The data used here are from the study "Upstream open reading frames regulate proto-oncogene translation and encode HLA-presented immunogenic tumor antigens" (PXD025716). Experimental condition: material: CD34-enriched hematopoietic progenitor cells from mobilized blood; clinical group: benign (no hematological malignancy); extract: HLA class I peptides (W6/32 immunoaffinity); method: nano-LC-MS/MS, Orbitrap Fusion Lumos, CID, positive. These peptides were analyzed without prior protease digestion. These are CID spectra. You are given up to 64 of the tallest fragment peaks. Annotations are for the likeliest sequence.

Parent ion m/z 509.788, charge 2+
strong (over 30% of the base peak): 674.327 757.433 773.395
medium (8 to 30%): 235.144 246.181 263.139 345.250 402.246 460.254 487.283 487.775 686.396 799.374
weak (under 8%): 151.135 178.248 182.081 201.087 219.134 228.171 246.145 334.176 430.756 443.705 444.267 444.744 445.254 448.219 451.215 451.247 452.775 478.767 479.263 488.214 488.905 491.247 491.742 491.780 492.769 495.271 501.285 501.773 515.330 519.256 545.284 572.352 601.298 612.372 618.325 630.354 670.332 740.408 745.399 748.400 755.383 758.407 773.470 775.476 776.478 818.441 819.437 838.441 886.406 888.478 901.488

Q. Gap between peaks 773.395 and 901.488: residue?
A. Between the peaks lies a gap of 128.093, matching lysine (K), for which the residue mass is 128.095.

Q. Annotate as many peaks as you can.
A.
246.181	y2+
345.250	y3+
545.284	b5+
674.327	b6+
773.395	b7+
901.488	b8+
451.247	b8++
228.171	y2-H2O+
755.383	b7-H2O+
745.399	a7+

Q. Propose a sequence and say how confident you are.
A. {"GRSPFEVKV": "99%"}

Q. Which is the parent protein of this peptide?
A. Filamin-A (FLNA, P21333), residues 562 to 570.